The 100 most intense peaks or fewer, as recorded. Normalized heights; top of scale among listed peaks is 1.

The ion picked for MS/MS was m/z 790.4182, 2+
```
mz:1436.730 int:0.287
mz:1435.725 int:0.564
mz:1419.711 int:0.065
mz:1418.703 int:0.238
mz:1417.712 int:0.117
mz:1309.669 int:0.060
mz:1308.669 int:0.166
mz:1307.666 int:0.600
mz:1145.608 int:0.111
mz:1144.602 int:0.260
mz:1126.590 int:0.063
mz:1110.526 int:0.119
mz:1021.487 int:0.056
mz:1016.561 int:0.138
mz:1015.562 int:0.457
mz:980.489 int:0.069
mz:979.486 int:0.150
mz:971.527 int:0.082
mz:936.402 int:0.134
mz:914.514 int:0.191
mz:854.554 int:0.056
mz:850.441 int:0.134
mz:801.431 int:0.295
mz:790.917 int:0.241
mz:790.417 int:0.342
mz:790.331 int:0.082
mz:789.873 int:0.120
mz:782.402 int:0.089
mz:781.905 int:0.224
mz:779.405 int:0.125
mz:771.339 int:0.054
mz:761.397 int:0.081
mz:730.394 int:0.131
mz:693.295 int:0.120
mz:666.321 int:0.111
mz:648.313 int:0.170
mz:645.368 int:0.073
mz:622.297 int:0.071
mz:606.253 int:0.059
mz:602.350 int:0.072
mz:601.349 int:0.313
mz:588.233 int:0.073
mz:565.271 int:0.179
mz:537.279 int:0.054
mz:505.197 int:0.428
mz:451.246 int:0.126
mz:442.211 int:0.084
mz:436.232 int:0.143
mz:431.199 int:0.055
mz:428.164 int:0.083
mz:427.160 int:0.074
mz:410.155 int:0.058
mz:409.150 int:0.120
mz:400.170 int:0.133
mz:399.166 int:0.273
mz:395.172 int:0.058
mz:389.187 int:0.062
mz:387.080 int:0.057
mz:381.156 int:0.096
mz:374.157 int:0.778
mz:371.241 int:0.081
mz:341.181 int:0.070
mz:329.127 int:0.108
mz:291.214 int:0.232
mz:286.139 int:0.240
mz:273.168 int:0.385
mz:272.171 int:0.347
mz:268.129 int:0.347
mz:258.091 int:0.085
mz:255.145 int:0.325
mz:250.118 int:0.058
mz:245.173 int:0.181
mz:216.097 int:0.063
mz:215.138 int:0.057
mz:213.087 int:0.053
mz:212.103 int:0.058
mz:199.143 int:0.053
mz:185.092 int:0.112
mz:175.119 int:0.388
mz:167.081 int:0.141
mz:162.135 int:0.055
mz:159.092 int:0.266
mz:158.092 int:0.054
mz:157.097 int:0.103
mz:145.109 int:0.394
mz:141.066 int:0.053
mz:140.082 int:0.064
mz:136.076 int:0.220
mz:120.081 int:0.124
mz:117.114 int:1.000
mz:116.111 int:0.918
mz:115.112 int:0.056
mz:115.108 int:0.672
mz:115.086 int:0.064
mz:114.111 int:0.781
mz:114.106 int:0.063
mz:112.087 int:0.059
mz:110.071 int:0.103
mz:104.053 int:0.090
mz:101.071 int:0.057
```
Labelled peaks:
- 175.119: y1 +R
- 272.171: y2 +P
- 371.241: y3 +V
- 601.349: y5 +MV
- 730.394: y6 +E
- 801.431: y7 +A
- 914.514: y8 +L
- 1015.562: y9 +T
- 1144.602: y10 +E
- 1307.666: y11 +Y
- 273.168: b1 +[+144.1021]-Q
- 436.232: b2 +Y
- 565.271: b3 +E
- 666.321: b4 +T
- 779.405: b5 +L
- 850.441: b6 +A
- 979.486: b7 +E
- 1110.526: b8 +M
- 158.092: y1-NH3
- 255.145: y2-NH3
- 1126.590: y10-H2O
- 648.313: b4-H2O
- 761.397: b5-H2O
- 245.173: a1
- 537.279: a3
- 781.905: precursor-NH3(2+)
- 790.417: precursor(2+)
- 199.143: internal-VV
- 215.138: internal-TL
- 431.199: internal-AEMV
- 101.071: Imm-Q
- 104.053: Imm-M
- 112.087: Imm-R-NH3
- 136.076: Imm-Y
- 145.109: whole tag
- 114.106: reporter ion
- 114.111: reporter ion
- 115.108: reporter ion
- 115.112: reporter ion
- 116.111: reporter ion
- 117.114: reporter ion
- 602.350: y5 13C
- 782.402: precursor-NH3(2+) 13C
- 790.917: precursor(2+) 13C
- 980.489: b7 13C
- 1016.561: y9 13C
- 1145.608: y10 13C
- 1308.669: y11 13C
- 1309.669: y11 13C2
Sequence: [+144.1021]-QYETLAEMVVPR (high, 99%)
Modifications: an iTRAQ 4-plex tag on the N-terminus; Molecular formula: C67[13C]3H114N17[15N]O21S; Cleavages seen: 11 of 11; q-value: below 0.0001; Measured neutral mass: 1578.822 Da; Order taken from the database: none

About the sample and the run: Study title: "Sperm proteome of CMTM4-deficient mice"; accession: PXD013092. The sample was obtained from Mus musculus. Recorded for this sample: material: sperm; itraq mix: Cmtm4 knockout and wild type. Proteolysis: trypsin. What were the spectra measured on? Q Exactive.